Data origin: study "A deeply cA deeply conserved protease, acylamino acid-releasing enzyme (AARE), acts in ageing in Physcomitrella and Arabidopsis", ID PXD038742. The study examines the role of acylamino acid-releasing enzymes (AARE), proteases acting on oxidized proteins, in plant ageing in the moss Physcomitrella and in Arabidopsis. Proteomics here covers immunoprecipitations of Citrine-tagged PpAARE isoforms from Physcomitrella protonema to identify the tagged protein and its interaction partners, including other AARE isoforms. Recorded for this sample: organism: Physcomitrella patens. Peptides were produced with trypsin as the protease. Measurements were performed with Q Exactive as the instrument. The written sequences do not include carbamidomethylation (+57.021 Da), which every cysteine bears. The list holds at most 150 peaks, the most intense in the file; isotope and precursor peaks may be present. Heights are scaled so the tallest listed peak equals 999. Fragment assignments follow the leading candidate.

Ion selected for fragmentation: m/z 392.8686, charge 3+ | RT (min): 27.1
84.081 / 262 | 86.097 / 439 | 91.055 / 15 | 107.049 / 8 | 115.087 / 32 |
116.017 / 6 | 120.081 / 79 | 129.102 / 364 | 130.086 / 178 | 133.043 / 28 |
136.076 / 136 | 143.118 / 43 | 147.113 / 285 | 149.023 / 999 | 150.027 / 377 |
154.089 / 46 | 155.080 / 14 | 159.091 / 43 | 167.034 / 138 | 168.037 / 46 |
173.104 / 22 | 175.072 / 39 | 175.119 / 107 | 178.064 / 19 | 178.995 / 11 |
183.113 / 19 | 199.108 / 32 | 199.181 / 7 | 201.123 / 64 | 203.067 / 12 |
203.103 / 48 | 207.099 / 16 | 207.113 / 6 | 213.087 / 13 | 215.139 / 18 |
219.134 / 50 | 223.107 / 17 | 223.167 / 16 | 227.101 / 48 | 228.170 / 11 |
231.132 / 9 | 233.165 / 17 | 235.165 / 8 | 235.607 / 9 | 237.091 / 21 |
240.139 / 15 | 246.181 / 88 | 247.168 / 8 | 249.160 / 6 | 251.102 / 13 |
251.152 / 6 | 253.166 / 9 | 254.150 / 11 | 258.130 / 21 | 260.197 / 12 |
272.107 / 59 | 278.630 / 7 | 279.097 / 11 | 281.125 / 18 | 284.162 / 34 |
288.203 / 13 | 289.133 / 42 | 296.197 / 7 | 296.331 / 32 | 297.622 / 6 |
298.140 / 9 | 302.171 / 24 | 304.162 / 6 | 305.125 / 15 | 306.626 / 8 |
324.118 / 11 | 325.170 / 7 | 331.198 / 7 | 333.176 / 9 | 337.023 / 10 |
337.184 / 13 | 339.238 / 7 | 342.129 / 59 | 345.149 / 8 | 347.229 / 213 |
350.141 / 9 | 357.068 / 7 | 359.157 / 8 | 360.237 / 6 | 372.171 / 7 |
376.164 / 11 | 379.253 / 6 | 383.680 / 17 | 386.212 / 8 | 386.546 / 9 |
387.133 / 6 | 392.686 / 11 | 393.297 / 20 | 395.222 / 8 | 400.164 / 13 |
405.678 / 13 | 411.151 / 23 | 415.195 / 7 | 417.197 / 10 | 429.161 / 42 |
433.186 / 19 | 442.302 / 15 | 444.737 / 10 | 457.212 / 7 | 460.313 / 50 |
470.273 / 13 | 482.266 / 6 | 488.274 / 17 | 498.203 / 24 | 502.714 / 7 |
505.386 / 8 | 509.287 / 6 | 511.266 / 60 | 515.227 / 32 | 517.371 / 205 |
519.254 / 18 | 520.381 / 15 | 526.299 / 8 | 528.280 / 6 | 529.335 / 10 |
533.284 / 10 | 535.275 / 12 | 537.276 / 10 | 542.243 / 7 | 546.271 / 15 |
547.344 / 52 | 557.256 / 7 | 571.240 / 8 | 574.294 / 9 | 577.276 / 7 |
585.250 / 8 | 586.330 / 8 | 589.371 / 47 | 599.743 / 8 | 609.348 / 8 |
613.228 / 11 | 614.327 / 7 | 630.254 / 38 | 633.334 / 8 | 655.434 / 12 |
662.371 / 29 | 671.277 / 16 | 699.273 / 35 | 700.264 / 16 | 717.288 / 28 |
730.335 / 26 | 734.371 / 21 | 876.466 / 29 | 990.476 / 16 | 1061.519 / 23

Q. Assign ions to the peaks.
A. 84.08 = imm. K-17; 86.10 = imm. L/I; 129.10 = y1-18; 130.09 = y1-17; 133.04 = a1; 147.11 = y1; 228.17 = y2-18; 246.18 = y2; 272.11 = b2-17; 284.16 = int. SIT-18; 289.13 = b2; 302.17 = int. SIT; 306.63 = b5-18^2; 324.12 = int. PED-18; 342.13 = int. PED; 347.23 = y3; 350.14 = b6-18^2; 417.20 = int. DSIT; 429.16 = int. PEDS; 442.30 = y4-18; 444.74 = y8^2; 457.21 = b8-18^2; 460.31 = y4; 498.20 = b4-17; 515.23 = b4; 529.34 = y5-18; 542.24 = int. PEDSI; 547.34 = y5; 613.23 = b5-17; 630.25 = b5; 662.37 = y6; 699.27 = b6-18; 700.26 = b6-17; 717.29 = b6

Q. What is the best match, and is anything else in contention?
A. CKPEDSITVK
Confidence: very high, 99%

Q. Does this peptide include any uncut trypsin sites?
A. The peptide contains none.